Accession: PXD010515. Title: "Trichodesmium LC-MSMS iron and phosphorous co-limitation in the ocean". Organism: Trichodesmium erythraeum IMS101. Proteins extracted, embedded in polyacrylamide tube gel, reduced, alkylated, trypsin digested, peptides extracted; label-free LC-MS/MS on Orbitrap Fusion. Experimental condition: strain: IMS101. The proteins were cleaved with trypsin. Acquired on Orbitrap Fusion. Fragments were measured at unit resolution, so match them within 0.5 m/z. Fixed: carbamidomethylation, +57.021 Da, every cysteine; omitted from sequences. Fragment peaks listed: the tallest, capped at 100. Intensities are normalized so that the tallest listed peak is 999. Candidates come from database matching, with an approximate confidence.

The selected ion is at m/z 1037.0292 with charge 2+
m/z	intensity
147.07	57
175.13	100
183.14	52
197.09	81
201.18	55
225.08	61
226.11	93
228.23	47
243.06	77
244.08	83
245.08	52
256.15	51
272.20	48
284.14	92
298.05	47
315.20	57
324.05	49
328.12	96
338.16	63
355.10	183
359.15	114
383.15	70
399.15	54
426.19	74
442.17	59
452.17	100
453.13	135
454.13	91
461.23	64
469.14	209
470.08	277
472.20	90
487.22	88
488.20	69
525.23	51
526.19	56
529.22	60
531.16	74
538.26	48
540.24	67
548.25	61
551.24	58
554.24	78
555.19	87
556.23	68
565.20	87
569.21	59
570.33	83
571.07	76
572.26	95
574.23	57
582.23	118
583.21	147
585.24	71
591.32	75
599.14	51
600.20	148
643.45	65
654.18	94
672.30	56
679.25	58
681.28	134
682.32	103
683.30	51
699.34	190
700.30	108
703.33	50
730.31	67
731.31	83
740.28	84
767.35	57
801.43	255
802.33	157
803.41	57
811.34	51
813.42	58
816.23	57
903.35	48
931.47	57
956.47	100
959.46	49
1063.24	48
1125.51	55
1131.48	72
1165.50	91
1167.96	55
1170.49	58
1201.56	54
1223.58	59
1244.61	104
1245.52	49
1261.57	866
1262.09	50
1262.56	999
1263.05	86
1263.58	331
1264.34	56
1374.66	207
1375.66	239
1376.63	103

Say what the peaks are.
175.13 = y1, 591.32 = y5, 801.43 = y7, 1261.57 = y11, 1374.66 = y12, 243.06 = b2, 600.20 = b5, 699.34 = b6, 272.20 = y2-H2O, 225.08 = b2-H2O, 226.11 = b2-NH3, 355.10 = b3-NH3, 469.14 = b4-H2O, 470.08 = b4-NH3, 582.23 = b5-H2O, 583.21 = b5-NH3, 681.28 = b6-H2O, 1125.51 = b10-H2O, 572.26 = a5, 487.22 = b4 or y4-NH3, 1244.61 = y11-NH3 or a11, 700.30 = b6 isotope, 802.33 = y7 isotope

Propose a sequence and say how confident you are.
QNEDLVIPSFEPISLTDR
Match probability: 99%

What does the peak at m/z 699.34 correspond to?
That peak, m/z 699.34, is b6: the first 6 residues (QNEDLV), charge 1+.

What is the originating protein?
Phycobiliprotein ApcE (Tery_2210, Q112Y5), residues 895 to 912.

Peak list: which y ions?
y1, y5, y7, y11 and y12.

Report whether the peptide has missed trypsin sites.
Missed sites: 0.